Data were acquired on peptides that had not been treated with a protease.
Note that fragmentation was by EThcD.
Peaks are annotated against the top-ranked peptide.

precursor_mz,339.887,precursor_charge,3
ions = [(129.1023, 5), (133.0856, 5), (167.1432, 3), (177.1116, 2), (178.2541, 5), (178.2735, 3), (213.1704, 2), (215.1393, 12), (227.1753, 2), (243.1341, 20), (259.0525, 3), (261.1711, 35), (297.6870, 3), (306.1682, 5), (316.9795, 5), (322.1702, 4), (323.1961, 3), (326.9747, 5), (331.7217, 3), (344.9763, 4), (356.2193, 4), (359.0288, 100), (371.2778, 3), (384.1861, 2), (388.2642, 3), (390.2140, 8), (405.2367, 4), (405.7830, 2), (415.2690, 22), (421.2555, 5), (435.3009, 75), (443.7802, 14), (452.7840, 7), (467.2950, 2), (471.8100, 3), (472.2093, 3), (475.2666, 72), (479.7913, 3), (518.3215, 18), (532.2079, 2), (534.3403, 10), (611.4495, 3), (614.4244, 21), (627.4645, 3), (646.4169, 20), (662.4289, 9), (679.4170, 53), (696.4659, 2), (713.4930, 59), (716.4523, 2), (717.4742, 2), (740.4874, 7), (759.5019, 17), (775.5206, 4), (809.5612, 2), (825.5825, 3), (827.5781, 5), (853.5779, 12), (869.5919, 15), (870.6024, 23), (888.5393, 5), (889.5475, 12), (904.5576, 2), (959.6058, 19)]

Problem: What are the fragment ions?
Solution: 215.1393: a2, 243.1341: b2, 306.1682: z2, 331.7217: y5^2, 356.2193: b3, 388.2642: y6^2, 405.2367: z3, 421.2555: y3, 435.3009: c7^2, 443.7802: y7-H2O^2, 452.7840: y7^2, 518.3215: z4, 534.3403: y4, 614.4244: c5, 646.4169: z5, 662.4289: y5, 696.4659: b6, 713.4930: c6, 759.5019: z6, 775.5206: y6, 869.5919: c7, 888.5393: z7, 889.5475: z7+H, 904.5576: y7

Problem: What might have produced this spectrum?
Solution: IELKLVRF [near certain, 99%]

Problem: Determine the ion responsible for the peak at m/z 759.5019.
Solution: mz=759.5019; ion=z6; description=the last 6 residues (LKLVRF), charge 1+

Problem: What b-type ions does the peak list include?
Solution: b2, b3 and b6.